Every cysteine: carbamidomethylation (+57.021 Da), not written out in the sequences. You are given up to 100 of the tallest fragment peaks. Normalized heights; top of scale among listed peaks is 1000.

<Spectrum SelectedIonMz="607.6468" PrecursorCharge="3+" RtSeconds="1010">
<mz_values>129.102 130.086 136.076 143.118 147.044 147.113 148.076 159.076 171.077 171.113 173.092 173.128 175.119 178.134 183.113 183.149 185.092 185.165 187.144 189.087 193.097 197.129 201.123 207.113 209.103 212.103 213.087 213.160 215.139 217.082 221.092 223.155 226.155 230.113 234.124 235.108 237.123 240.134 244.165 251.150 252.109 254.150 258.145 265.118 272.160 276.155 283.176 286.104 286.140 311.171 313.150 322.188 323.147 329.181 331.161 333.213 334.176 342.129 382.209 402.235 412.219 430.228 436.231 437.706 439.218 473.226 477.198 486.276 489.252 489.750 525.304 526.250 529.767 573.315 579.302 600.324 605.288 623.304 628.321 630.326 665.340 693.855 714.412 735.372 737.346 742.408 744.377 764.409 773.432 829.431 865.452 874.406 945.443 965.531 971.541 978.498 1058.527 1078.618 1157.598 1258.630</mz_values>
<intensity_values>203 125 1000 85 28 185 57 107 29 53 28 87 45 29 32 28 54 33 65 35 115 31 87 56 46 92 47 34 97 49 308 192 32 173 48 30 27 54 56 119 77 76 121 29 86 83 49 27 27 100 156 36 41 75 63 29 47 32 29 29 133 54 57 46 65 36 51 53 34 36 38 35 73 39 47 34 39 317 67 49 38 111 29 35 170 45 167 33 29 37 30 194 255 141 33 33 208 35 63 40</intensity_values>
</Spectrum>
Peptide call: YGITGATVIAHNPSYEK
Match confidence: very strong, 99%
PTMs: none; Share of listed intensity explained: 70%
Explained peaks: 129.102 y1-H2O, 130.086 y1-NH3, 136.076 imm(Y), 143.118 internal GI-CO, 147.113 y1, 159.076 internal TG, 171.113 internal GI, 173.092 internal AT, 173.128 internal TV-CO, 183.113 internal TV-H2O, 185.092 internal PS, 185.165 internal VI-CO, 187.144 internal IT-CO, 193.097 a2, 197.129 internal IT-H2O, 201.123 internal TV, 209.103 internal AH, 212.103 internal NP, 213.160 internal VI, 215.139 internal IT, 221.092 b2, 230.113 internal TGA, 252.109 internal HN, 254.150 internal GIT-H2O, 258.145 y2-H2O, 272.160 internal GIT, 276.155 y2, 322.188 internal IAH, 323.147 internal AHN, 329.181 internal GITG, 331.161 internal TGAT, 334.176 b3, 436.231 internal IAHN, 437.706 y7++, 439.218 y3, 473.226 y8++, 477.198 internal PSYE, 526.250 y4, 529.767 y9++, 579.302 y10++, 605.288 y5-H2O, 623.304 y5, 665.340 y12++, 693.855 y13++, 735.372 y14-H2O++, 737.346 y6, 744.377 y14++, 829.431 y16++, 874.406 y7, 945.443 y8, 1058.527 y9, 1157.598 y10

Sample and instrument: Digest: trypsin. Setup: Q Exactive, HCD.